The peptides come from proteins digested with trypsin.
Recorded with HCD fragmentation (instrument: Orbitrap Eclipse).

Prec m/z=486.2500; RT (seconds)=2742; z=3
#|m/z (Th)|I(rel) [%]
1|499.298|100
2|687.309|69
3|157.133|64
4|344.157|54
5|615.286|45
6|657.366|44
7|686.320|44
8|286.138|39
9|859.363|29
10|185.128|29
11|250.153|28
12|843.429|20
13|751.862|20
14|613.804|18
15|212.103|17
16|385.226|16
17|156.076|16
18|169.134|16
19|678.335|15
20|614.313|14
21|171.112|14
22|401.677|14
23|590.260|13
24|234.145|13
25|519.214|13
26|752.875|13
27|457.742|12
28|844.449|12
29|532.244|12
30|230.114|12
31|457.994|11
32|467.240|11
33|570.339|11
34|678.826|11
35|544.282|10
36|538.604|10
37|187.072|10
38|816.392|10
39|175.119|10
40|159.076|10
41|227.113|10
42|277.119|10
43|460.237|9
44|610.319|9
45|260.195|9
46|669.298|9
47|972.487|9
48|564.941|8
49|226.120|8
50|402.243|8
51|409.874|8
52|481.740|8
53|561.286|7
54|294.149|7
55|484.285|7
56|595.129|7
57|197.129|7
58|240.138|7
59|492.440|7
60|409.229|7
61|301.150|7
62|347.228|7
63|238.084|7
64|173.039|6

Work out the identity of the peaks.
- y1, 175.119
- y3, 402.243
- y4, 499.298
- y4^2+, 250.153
- y5, 570.339
- y6, 657.366
- y8, 843.429
- b2, 185.128
- b7, 614.313
- a2, 157.133
- int(ASA-H2O), 212.103
- int(ASA), 230.114
- int(ASAA), 301.150

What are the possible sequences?
  AIASAAEGESAPQVR (confidence 99%)

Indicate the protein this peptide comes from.
Apoptosis-inducing factor 1, mitochondrial (H671_xg19977, A0A061HZ30), residues 133 to 147; the same sequence is also encoded elsewhere (other genes: 1).

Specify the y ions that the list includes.
y1, y3, y4, y5, y6 and y8.